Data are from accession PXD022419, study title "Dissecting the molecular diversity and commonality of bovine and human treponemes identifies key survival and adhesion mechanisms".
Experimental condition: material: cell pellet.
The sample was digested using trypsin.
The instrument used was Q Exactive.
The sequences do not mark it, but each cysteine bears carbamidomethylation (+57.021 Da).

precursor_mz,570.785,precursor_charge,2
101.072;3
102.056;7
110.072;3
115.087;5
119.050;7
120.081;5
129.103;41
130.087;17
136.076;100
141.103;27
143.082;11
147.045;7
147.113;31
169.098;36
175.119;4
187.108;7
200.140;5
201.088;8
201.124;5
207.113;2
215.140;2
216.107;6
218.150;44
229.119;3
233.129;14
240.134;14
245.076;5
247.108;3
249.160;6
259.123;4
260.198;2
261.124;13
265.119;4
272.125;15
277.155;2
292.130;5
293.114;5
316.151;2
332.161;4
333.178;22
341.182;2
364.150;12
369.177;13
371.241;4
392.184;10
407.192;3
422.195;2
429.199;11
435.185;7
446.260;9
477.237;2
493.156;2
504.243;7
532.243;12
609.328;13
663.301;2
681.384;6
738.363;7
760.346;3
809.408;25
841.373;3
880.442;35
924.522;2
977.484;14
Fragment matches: y1 +K (147.113), y2 +A (218.150), y3 +D (333.178), y4 +I (446.260), y5 +Y (609.328), y6 +E (738.363), y7 +A (809.408), y8 +A (880.442), y9 +P (977.484), b2 +YP (261.124), b3 +A (332.161), b5 +AE (532.243), y1-H2O (129.103), y1-NH3 (130.087), y2-H2O (200.140), y2-NH3 (201.124), y3-NH3 (316.151), a2 (233.129), a5 (504.243), internal-AA-CO (115.087), internal-PA-CO (141.103), internal-AA (143.082), internal-PA (169.098), internal-AE (201.088), internal-ID (229.119), internal-PAA (240.134), internal-YI-CO (249.160), internal-EY-CO (265.119), internal-AAE (272.125), internal-YI (277.155), internal-EY (293.114), internal-AEY (364.150), internal-PAAE (369.177), internal-YID (392.184), internal-AAEY (435.185), internal-AEYI (477.237), imm E (102.056), imm Y (136.076)
Peptide call: YPAAEYIDAK
How sure: high, 99%
Mods: none
Formula: C53H77N11O17
Explained intensity: 85%
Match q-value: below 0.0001
Residues whose order the peaks leave open: none